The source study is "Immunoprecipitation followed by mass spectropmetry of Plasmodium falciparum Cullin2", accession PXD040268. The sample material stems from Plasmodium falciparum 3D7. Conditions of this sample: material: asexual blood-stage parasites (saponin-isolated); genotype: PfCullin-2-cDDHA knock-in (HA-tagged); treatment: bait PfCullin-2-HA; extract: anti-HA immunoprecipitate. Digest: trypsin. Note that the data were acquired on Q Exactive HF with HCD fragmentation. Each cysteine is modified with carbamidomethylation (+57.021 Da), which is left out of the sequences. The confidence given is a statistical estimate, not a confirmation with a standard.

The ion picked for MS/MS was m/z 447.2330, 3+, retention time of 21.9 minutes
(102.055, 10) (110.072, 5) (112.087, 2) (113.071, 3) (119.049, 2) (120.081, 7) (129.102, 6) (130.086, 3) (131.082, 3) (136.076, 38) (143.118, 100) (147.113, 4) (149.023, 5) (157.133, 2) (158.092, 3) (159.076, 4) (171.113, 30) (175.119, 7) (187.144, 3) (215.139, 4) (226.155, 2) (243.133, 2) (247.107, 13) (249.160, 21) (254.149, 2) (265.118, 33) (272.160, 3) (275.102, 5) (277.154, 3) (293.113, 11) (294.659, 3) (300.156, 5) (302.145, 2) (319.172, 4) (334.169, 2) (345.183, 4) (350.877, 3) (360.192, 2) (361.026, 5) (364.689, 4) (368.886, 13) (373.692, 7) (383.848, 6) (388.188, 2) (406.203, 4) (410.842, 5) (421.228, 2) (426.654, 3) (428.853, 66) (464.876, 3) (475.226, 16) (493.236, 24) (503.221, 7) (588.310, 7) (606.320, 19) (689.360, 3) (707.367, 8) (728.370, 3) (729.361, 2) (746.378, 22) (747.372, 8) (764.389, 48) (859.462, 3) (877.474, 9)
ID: IYEGLTSTSGRR, tentative
Observed mass: 1338.677 Da
Identified fragments: b7+ 764.389; imm(Y) 136.076; b7-H2O+ 746.378; a2+ 249.160; imm(E) 102.055; y8+ 877.474; y7-NH3+ 747.372; y1+ 175.119; y7-H2O++ 373.692; int(EGL) 300.156; b3+ 406.203; y1-NH3+ 158.092; y8-H2O+ 859.462; b2+ 277.154; int(GLT) 272.160; b3-H2O+ 388.188; int(GLT-H2O) 254.149; imm(R-NH3) 112.087